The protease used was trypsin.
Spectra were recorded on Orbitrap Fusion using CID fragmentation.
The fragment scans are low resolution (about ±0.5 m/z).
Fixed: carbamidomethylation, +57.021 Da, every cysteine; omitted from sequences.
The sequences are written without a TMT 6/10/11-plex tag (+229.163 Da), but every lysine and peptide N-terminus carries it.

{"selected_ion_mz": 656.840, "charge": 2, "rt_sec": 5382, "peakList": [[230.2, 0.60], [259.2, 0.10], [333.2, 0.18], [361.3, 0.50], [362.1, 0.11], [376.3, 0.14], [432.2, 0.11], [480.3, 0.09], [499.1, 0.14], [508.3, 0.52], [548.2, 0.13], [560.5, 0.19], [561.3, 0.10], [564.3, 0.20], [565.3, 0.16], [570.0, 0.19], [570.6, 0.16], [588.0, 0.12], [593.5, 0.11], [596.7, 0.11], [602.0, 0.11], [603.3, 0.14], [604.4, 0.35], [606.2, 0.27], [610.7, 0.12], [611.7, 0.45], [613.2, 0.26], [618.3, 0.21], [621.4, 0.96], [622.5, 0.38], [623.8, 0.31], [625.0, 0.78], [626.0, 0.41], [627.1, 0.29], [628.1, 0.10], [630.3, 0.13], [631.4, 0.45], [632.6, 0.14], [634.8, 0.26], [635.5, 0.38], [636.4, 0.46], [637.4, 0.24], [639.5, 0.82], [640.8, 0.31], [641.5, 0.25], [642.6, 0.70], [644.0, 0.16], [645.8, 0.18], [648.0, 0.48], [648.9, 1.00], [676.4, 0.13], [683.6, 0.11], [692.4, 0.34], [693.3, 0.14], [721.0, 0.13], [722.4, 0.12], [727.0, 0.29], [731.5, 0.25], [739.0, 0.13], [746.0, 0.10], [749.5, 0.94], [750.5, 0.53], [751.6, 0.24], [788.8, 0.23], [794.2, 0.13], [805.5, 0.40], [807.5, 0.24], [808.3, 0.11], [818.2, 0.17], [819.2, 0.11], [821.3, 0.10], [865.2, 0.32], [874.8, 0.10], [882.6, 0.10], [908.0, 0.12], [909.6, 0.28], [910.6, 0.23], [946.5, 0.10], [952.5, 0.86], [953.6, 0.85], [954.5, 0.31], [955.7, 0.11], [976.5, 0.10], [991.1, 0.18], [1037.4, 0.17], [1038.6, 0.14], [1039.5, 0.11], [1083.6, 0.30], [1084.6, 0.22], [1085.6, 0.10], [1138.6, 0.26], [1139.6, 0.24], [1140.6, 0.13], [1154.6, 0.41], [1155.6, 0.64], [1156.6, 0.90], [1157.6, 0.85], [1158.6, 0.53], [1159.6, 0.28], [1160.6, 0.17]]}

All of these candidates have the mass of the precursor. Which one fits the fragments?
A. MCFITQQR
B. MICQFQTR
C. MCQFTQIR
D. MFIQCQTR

Result: D, MFIQCQTR. Tally of matched b and y ions: 5 for A, 5 for B, 5 for C and 11 for D.

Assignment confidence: 99%
Assigned peaks:
- 259.2: y2-NH3
- 333.2: a1
- 361.3: b1
- 480.3: a2
- 508.3: b2
- 564.3: y4
- 593.5: a3
- 603.3: b3-H2O
- 621.4: b3
- 622.5: b3 isotope
- 648.0: precursor-H2O^2+
- 692.4: y5
- 693.3: y5 isotope
- 731.5: b4-H2O
- 749.5: b4
- 750.5: b4 isotope
- 805.5: y6
- 909.6: b5
- 952.5: y7
- 1138.6: b7
- 1139.6: b7 isotope